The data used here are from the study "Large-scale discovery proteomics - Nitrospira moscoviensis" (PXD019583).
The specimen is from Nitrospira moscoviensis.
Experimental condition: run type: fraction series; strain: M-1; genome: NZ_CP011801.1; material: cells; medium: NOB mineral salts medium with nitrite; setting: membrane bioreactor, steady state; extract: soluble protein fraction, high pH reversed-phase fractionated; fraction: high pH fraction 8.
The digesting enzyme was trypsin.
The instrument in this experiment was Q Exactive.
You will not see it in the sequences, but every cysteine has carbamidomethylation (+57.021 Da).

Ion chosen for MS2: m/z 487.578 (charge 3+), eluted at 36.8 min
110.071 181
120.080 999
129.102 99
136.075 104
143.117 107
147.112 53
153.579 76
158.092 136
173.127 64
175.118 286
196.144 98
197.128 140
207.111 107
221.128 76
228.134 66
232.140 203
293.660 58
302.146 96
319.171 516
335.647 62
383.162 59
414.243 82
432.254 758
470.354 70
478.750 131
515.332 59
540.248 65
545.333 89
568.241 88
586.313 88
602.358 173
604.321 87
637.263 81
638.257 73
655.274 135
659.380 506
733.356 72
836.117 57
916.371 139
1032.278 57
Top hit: STHGGQSFGGLISGR
P(correct): 99%
Share of listed intensity explained: 74%
Protein match: NADH-quinone oxidoreductase (nuoG, A0A0K2G7Z6)
Protein positions: 310-324
Organism: Nitrospira moscoviensis
Neutral mass: 1459.712 Da
Annotation:
175.12  y1
232.14  y2
319.17  y3
432.25  y4
545.33  y5
602.36  y6
659.38  y7
383.16  b4
568.24  b6
655.27  b7
916.37  b10
158.09  y1-NH3
302.15  y3-NH3
414.24  y4-H2O
637.26  b7-H2O
638.26  b7-NH3
540.25  a6
228.13  internal GGL
110.07  immonium H
120.08  immonium F